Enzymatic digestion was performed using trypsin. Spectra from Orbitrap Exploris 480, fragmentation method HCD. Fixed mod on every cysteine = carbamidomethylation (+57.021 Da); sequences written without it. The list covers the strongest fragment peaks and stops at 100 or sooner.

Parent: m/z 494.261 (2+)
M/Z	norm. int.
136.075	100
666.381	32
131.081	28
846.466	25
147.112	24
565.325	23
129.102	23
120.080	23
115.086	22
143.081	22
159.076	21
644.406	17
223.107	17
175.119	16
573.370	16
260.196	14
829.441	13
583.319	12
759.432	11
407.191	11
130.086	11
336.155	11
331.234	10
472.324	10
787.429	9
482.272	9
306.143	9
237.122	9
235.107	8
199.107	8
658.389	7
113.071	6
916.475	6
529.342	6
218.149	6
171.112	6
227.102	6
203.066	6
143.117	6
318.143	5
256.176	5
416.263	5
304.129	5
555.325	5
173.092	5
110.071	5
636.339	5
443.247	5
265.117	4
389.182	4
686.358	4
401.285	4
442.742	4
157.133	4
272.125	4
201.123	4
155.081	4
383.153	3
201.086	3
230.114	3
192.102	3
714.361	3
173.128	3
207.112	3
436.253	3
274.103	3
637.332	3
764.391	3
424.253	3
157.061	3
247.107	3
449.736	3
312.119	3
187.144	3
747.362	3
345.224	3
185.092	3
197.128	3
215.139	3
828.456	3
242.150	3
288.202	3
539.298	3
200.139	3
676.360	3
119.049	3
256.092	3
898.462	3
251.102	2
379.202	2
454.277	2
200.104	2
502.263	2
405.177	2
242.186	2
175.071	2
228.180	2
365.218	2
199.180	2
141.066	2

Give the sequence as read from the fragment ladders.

Neutral mass 986.507 Da (precursor m/z 494.261, 2+).

y series, reading in from the C-terminus, initial value water plus a proton (19.018):
y1 147.112: +128.094 = K
y2 260.196: +113.084 = L/I
y3 331.234: +71.038 = A
y? 666.381: +335.147 = a gap, left open
y? 829.441: +163.060 = Y
y? 916.475: +87.034 = S
Beyond the last y ion, up to the whole peptide (MH+): 71.04 = A

Combined: ASY[335.147 Da]ALK. These steps give only the mass of each gap. L = Leu or Ile.

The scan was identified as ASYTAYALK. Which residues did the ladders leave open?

- TAY: calculated 335.148, observed 335.147
Whole peptide: calculated 986.507 Da, measured 986.507.

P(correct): 0.99
Fragment annotation: y1-H2O+ = 129.102, y1-NH3+ = 130.086, a2+ = 131.081, Imm-Y = 136.075, b2-H2O+ = 141.066, y1+ = 147.112, b2+ = 159.076, y2-H2O+ = 242.186, y2+ = 260.196, b3-H2O+ = 304.129, internal AYA = 306.143, internal YTA-H2O = 318.143, y3+ = 331.234, internal YTA = 336.155, b4-H2O+ = 405.177, internal TAYA = 407.191, y8-H2O++ = 449.736, y6+ = 666.381, y7+ = 829.441, y8-H2O+ = 898.462, y8+ = 916.475